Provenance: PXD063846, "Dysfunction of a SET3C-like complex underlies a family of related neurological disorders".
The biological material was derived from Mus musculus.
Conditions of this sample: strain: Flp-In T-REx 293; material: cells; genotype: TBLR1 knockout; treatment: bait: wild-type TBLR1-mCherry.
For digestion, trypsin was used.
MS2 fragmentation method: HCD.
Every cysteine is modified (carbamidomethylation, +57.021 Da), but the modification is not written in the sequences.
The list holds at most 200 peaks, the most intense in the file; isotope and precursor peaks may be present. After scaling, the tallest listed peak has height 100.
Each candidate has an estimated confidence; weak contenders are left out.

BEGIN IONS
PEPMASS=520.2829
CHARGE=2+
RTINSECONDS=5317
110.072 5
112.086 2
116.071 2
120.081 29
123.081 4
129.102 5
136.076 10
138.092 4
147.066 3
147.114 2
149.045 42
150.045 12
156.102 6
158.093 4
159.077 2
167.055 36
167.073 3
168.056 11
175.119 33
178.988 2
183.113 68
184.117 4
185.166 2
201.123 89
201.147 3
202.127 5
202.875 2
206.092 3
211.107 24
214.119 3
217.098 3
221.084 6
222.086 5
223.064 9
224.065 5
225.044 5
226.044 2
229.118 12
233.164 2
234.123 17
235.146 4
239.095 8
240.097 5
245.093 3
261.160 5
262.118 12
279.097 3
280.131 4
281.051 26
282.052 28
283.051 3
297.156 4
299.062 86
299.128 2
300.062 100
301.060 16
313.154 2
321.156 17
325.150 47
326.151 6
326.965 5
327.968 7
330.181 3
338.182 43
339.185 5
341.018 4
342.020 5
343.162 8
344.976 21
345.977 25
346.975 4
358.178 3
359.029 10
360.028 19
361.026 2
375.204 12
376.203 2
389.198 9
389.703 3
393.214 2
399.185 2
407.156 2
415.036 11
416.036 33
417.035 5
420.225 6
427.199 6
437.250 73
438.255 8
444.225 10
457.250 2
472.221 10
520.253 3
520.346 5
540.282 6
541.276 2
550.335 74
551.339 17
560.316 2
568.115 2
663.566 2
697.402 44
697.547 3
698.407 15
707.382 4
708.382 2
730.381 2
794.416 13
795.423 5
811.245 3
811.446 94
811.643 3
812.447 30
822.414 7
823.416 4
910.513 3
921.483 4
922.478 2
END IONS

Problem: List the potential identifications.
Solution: EVNFLVYR, probability 99%

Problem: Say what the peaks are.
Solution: imm R-NH3 at 112.086, imm F at 120.081, imm Y at 136.076, y(1)-NH3 at 158.093, y(1) at 175.119, a(2) at 201.123, a(2) 13C at 202.127, b(2)-H2O at 211.107, int VN at 214.119, b(2) at 229.118, int FL-CO at 233.164, int NF-CO at 234.123, int FL at 261.160, int NF at 262.118, y(2)-NH3 at 321.156, b(3)-H2O at 325.150, b(3)-H2O 13C at 326.151, y(2) at 338.182, y(2) 13C at 339.185, b(3) at 343.162, int NFL at 375.204, int NFL 13C at 376.203, y(3)-NH3 at 420.225, y(3) at 437.250, y(3) 13C at 438.255, b(4)-H2O at 472.221, y(4) at 550.335, y(4) 13C at 551.339, y(5) at 697.402, y(5) 13C at 698.407, y(6)-NH3 at 794.416, y(6)-NH3 13C at 795.423, y(6) at 811.446, y(6) 13C at 812.447, y(7) at 910.513